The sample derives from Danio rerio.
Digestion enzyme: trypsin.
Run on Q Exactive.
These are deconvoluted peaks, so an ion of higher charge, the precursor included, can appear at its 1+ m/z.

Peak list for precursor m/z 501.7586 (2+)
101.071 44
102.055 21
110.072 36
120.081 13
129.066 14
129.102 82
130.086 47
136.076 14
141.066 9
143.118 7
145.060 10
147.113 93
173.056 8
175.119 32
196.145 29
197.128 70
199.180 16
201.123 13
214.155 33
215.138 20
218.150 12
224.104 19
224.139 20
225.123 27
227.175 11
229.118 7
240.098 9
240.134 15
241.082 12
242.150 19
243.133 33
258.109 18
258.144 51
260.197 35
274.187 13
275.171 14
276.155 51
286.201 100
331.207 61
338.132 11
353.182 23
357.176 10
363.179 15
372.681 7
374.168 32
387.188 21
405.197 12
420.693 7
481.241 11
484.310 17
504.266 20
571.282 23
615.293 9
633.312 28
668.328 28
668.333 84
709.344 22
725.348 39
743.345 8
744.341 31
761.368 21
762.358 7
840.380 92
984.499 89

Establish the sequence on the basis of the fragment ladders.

Precursor record: m/z 501.7586 | charge 2+ | neutral mass 1001.503 Da.

y series read C-terminus first; origin at water plus a proton (19.018):
y1 147.113: +128.095 = K
y2 276.155: +129.042 = E
y3 405.197: +129.042 = E
y4 504.266: +99.069 = V
y5 633.312: +129.046 = E
y6 761.368: +128.056 = Q
Interval from the last y ion to the full peptide (MH+): 241.14 = a gap consistent with L/I + Q

So far the sequence reads [241.14 Da]QEVEEK, with masses in place of the unread parts.

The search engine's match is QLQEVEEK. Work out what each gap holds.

- QL: calculated 241.143, observed 241.14
Its calculated mass is 1001.503 Da, and the precursor gives 1001.503.

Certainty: 0.99
Fragment matches:
m/z 101.071: a1
m/z 102.055: imm E
m/z 129.102: y1-H2O
m/z 130.086: y1-NH3
m/z 147.113: y1
m/z 214.155: a2
m/z 224.139: b2-H2O
m/z 225.123: b2-NH3
m/z 242.150: b2
m/z 258.144: y2-H2O
m/z 276.155: y2
m/z 353.182: b3-NH3
m/z 357.176: int QEV
m/z 387.188: y3-H2O
m/z 405.197: y3
m/z 481.241: b4-H2O
m/z 504.266: y4
m/z 615.293: y5-H2O
m/z 633.312: y5
m/z 709.344: b6-H2O
m/z 744.341: y6-NH3
m/z 761.368: y6